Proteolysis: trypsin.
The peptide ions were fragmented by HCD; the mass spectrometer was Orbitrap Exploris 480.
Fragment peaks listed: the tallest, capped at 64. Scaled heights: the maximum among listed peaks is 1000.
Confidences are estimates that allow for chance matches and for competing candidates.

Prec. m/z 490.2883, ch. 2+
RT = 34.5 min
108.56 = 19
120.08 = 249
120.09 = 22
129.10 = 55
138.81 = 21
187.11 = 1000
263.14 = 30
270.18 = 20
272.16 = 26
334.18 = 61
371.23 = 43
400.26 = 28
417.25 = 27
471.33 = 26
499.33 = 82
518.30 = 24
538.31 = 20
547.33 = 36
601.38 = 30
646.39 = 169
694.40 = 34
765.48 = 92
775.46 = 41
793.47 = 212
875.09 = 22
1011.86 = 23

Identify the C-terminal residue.
A, that is, alanine.

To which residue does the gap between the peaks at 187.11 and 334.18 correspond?
That is a gap of 147.07, so it matches phenylalanine (F) (residue mass 147.07).

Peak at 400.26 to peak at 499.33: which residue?
Spacing 99.07 -> valine (V), residue mass 99.07.

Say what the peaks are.
y2 (187.11); y3 (334.18); b4 (400.26); b5 (499.33); b6 (646.39); b7 (793.47); b7-H2O (775.46); a5 (471.33); a7 (765.48); int. GLV (270.18); int. TGL (272.16); int. TGLV (371.23); int. GLVF (417.25); F immonium (120.08)

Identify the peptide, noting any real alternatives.
KTGLVFFPA (confident)

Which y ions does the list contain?
y2 and y3.

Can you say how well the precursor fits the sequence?
Expected m/z 490.2842; deviation +8.4 ppm.

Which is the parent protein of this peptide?
Histone deacetylase (GFC01_15060, A0A6N7IVR6, Desulfofundulus thermobenzoicus), residues 13 to 21 (shared; other genes: 1).